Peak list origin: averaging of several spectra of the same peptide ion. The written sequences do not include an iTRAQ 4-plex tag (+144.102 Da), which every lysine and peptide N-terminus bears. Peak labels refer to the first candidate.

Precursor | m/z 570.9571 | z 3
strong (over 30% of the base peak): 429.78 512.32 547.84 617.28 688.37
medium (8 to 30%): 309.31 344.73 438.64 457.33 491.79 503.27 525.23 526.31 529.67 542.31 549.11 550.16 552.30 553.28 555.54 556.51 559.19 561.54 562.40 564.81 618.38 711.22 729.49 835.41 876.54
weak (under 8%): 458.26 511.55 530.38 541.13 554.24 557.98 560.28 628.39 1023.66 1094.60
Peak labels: {"617.28": "y5", "309.31": "y5(2+)", "688.37": "y6 +A", "344.73": "y6(2+)", "835.41": "y7 +F", "491.79": "y8(2+) +F", "542.31": "y9(2+) +T", "628.39": "b6", "729.49": "b7 +T", "876.54": "b8 +F", "438.64": "b8(2+)", "1023.66": "b9 +F", "512.32": "b9(2+)", "1094.60": "b10 +A", "547.84": "b10(2+)", "429.78": "b8-18(2+)", "503.27": "y4-17 or b9-18(2+)", "618.38": "y5 iso1"}
Peptide candidates:
- GQAGGLTFFAPSEER: highly likely, 90%
PTMs: only the fixed ones
Chemical formula: C73[13C]3H115N20[15N]O24
Backbone bonds with an ion: 5 of 14

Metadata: Organism: Arabidopsis thaliana. Fragmentation was done with CID. Fragment m/z values are accurate only to about 0.5.